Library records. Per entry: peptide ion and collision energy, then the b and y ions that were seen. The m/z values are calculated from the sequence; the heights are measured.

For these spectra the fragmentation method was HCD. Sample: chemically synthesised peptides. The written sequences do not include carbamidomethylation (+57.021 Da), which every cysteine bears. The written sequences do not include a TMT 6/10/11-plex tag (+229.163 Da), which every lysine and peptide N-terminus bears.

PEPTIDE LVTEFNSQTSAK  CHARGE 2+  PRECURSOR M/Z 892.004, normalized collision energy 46
343.254/100 = b1
376.276/31 = y1
442.323/46 = b2
447.313/17 = y2
534.345/17 = y3
543.370/24 = b3
635.393/12 = y4
672.413/32 = b4
763.451/3 = y5
819.481/9 = b5
850.483/6 = y6
933.524/8 = b6
964.526/3 = y7
1020.556/4 = b7

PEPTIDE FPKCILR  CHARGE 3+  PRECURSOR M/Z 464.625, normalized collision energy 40
175.119/100 = y1
288.203/8 = y2
377.239/49 = b1
401.287/5 = y3
416.278/71 = b3²⁺
459.791/3 = y5²⁺
474.291/4 = b2
496.294/52 = b4²⁺
508.318/54 = y6²⁺
552.836/15 = b5²⁺
561.318/8 = y4
918.576/2 = y5
991.580/2 = b4
1015.628/8 = y6

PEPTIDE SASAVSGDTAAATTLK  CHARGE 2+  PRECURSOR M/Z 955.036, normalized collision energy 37
317.202/39 = b1
376.276/85 = y1
388.239/38 = b2
475.271/59 = b3
489.360/34 = y2
546.308/100 = b4
590.407/39 = y3
645.377/71 = b5
691.455/37 = y4
732.409/30 = b6
762.492/35 = y5
789.430/9 = b7
833.529/25 = y6
1005.614/29 = y8
1076.542/27 = b10
1120.641/8 = y9
1147.579/31 = b11
1177.663/17 = y10
1218.616/23 = b12
1264.695/36 = y11
1319.664/9 = b13
1363.763/14 = y12
1420.712/4 = b14
1434.800/7 = y13
1521.832/9 = y14
1533.796/4 = b15
1592.869/4 = y15